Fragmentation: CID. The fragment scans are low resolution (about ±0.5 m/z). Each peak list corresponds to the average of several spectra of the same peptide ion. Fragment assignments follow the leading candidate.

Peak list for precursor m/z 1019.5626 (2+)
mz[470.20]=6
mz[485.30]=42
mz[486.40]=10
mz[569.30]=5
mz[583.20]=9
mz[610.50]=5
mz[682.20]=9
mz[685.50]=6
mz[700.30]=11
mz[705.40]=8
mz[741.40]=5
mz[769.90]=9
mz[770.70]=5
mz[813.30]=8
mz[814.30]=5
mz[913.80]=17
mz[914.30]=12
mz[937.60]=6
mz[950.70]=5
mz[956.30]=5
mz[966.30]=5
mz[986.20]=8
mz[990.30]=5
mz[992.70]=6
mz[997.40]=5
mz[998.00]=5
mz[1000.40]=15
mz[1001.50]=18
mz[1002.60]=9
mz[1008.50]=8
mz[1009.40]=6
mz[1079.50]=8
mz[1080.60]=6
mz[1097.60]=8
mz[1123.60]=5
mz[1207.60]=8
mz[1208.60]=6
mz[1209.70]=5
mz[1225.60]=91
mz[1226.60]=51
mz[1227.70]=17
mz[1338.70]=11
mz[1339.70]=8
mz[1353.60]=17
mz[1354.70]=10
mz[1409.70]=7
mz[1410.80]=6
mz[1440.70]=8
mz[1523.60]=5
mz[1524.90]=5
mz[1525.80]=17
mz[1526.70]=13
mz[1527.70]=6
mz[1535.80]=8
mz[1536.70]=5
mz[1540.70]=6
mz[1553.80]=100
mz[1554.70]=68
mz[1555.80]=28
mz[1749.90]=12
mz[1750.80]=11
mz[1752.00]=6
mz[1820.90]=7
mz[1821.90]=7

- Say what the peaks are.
  485.30 (y5); 685.50 (y7 +SI); 1225.60 (y12); 1338.70 (y13 +L); 1409.70 (y14 +A); 705.40 (y14 2+); 769.90 (y15 2+ +E); 913.80 (y18 2+ +SAE); 700.30 (b7); 813.30 (b8 +L); 1123.60 (b11 +PGR); 1353.60 (b13 +TE); 1440.70 (b14 +S); 1553.80 (b15 +I); 1749.90 (b17 +PV); 1820.90 (b18 +A); 682.20 (b7-H2O); 1535.80 (b15-H2O); 1525.80 (a15); 486.40 (y5 isotope); 1226.60 (y12 isotope); 1339.70 (y13 isotope); 1354.70 (b13 isotope); 1410.80 (y14 isotope); 1554.70 (b15 isotope); 1750.80 (b17 isotope); 1821.90 (b18 isotope)

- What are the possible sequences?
  VISAEEALPGRTESIPVAAK
Certainty: 99%
Not ruled out: none close

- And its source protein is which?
  Mitochondrial peptide methionine sulfoxide reductase (Msra, Q923M1), residues 28 to 47.

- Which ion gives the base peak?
  What appears at m/z 1553.80 is b15, namely the first 15 residues (VISAEEALPGRTESI), charge 1+.